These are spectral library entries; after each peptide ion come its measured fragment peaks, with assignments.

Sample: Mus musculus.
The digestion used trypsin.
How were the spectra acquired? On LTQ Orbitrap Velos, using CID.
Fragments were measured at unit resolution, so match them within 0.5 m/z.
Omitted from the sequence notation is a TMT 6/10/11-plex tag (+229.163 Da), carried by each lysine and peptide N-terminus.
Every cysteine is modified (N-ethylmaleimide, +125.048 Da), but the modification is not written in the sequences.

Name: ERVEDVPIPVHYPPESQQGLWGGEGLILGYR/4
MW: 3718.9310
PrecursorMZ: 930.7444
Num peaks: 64
479.47 77 b_6^2
508.33 86 y_4
584.52 156 b_8^2
585.45 76
621.49 96 y_5
676.72 82
742.45 91
743.33 111 b_4
751.23 364 b_11^2
777.98 268
791.51 144 y_7
792.42 142
796.79 615 b_19^3
814.89 143
819.18 179
825.32 253
828.23 101
832.72 566 b_12^2
833.41 234
834.50 999 b_20^3
837.22 148
881.98 278
887.38 223
890.62 185
893.25 125
896.41 610 b_21^3
897.22 119
899.11 97
908.75 80
915.44 170 b_22^3
951.38 73
977.49 622 y_9
978.57 191 y_9 iso1
991.13 86
996.55 162
997.20 78
1025.70 103
1029.29 518 y_19^2
1030.12 248
1034.44 827 y_10
1035.54 427 y_10 iso1
1036.58 146
1061.05 103
1066.20 88
1072.11 379
1101.83 78
1102.84 97
1106.60 74
1110.06 341
1111.04 103
1163.60 99
1165.77 105 b_18^2
1168.65 84
1183.84 116
1194.49 264 b_19^2
1220.62 355 y_11
1221.57 221 y_11 iso1
1222.64 75
1251.40 418
1252.32 115
1269.72 82
1382.59 86 y_25^2
1391.69 95 b_23-H2O^2
1432.08 78 y_26^2
Estimated probability: 99%

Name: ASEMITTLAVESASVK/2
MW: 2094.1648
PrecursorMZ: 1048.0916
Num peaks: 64
441.89 229
562.47 374 y_3
648.30 350 b_4
649.21 313
720.57 507 y_5
721.43 360
723.76 364
761.37 563 b_5
762.49 351 b_5 iso1
836.12 248
849.45 435 y_6
850.59 239 y_6 iso1
862.38 394 b_6
863.35 242 b_6 iso1
945.42 660 b_7-H2O
946.45 416 b_7-H2O iso1
948.63 511 y_7
949.64 610
951.99 335
959.00 386
963.52 263 b_7
964.47 285
965.39 307
979.26 226
1000.95 334
1009.26 369
1010.31 488
1016.58 273
1019.49 811 y_8
1020.50 641 y_8 iso1
1021.50 607
1030.60 388
1032.77 627
1039.71 247
1058.47 340
1059.55 261
1077.68 293
1085.92 292
1093.07 236
1132.60 271 y_9
1133.64 719
1147.52 691 b_9
1148.56 435 b_9 iso1
1186.91 351
1187.64 258
1191.09 237
1212.99 365
1228.82 311
1234.75 301
1246.58 237 b_10
1247.71 568
1255.37 905
1256.42 508
1278.02 999
1334.69 552 y_11
1335.73 939
1345.26 319
1349.55 239
1358.56 335
1376.74 319
1448.71 268
1516.69 363
1579.78 328
1795.75 275
Estimated probability: 99%

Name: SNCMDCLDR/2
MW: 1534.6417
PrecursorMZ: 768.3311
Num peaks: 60
230.20 19
255.10 11
273.13 11
317.16 21 b_1
431.31 11
457.08 12
472.23 20
614.36 36 y_4-NH3
631.32 819 y_4 or a_3
632.35 69
633.18 30
659.35 77 b_3
688.90 138
690.10 12
729.29 16
738.53 10
745.48 11
746.39 35 y_5
747.43 26
748.36 15
750.91 28
753.38 10
759.56 93 precursor-H2O^2
760.40 13
761.96 16
790.41 36 b_4
807.31 16
887.35 24 b_5-H2O
904.54 25
905.31 999 b_5
906.31 115 b_5 iso1
907.31 67
974.35 17
1105.35 38 y_7
1106.46 10 y_7 iso1
1133.32 105 b_6
1134.44 13 b_6 iso1
1202.42 27 y_8-NH3
1218.37 12
1219.41 62 y_8
1220.46 14 y_8 iso1
1246.51 71 b_7
1247.56 14 b_7 iso1
1289.34 11
1306.43 35
1307.43 11
1343.51 15
1344.49 13
1345.50 14
1360.55 18
1361.47 503 b_8
1362.37 64 b_8 iso1
1363.40 73
1364.24 15
1377.43 29
1378.46 113
1379.47 126
1380.42 111
1381.37 89
1382.39 14
Estimated probability: 99%

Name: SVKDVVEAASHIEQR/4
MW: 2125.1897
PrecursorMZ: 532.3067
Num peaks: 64
230.23 41
303.16 165 y_2
341.85 144 y_5^2 or y_9-H2O^3
376.31 83
385.37 100 y_6^2
410.85 40
429.70 29
431.33 45
432.25 170 y_3
433.22 67 y_3 iso1
444.91 215 b_4^2
447.48 68
456.44 193 y_8^2
461.32 50
488.32 29
489.38 41
494.48 185 b_5^2
496.59 45
502.68 61
504.36 57
507.18 29
509.99 33
511.03 43
512.93 72
514.25 87
515.31 61
516.66 104
517.95 33
518.83 172
520.69 28
521.34 95
522.05 188
522.67 32
523.48 172
543.81 117 b_6^2
544.43 59
545.30 257 y_4
546.36 70 y_4 iso1
556.51 35
565.89 81 b_12^3
593.36 41
594.39 49
602.78 41
608.70 999 b_7^2 or b_13^3
609.73 49
610.57 43
619.75 30
633.29 39
643.79 194 b_8^2
644.47 224
651.47 100 b_14^3
652.23 35
657.32 117
658.19 79
679.67 397 b_9^2
682.35 104 y_5
683.40 42 y_5 iso1
713.88 139 b_10-H2O^2
714.52 156
723.07 470 b_10^2
724.00 44
769.40 76 y_6
770.38 41 y_6 iso1
791.63 31
Estimated probability: 99%

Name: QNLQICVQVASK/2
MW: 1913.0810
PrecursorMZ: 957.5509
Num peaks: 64
376.33 81 y_1
463.18 118 y_2
534.40 102 y_3
535.42 65
585.66 78
586.41 81
633.33 99 y_4
680.94 66
713.42 221 b_4
714.46 138
716.47 144
736.49 64
760.62 56
761.52 79 y_5
826.50 112 b_5
827.43 84
860.51 59 y_6
861.35 78
878.45 109
880.20 82
904.95 63
917.81 70
922.24 82
925.11 82
926.03 999
927.08 374
927.94 69
935.78 103
936.63 232
939.93 55
940.62 118
943.06 115
944.02 210
949.31 506
950.20 109
1011.68 64
1051.75 65
1088.57 207 y_7
1089.70 245
1118.32 58
1153.86 54 b_7
1154.59 54
1199.47 62
1201.56 102 y_8
1202.61 172
1281.71 60 b_8
1282.71 116
1312.85 72 y_9-NH3
1329.83 72 y_9
1330.67 159
1380.67 59 b_9
1381.79 241
1426.87 133
1443.86 80
1451.72 78 b_10
1452.73 155
1539.68 53 y_11-NH3
1557.82 241
1685.87 65
1756.95 56
1757.88 196
1758.91 90
1759.93 111
1760.98 106
Estimated probability: 99%

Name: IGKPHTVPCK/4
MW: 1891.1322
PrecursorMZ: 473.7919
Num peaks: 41
322.20 15
331.33 33
350.25 141
351.37 999 y_3^2
352.35 53
355.68 13
359.07 430
365.07 284 b_6^3
374.08 69
376.28 28 y_1
382.89 400
383.66 89
388.79 169
392.11 671
398.09 513 b_7^3
400.66 20
401.26 19
445.99 13
462.93 19
465.02 12
469.38 10
496.43 85 b_5^2
497.42 12
524.96 28
537.99 38 b_6-H2O^2
547.05 121 b_6^2
573.60 20
574.62 36
582.46 35
583.07 10
587.70 162
588.75 10
595.75 11
596.38 472 b_7^2
597.00 510
604.33 35 y_2
605.31 13 y_2 iso1
700.65 19
701.34 488 y_3
702.30 247 y_3 iso1
703.32 52
Estimated probability: 95%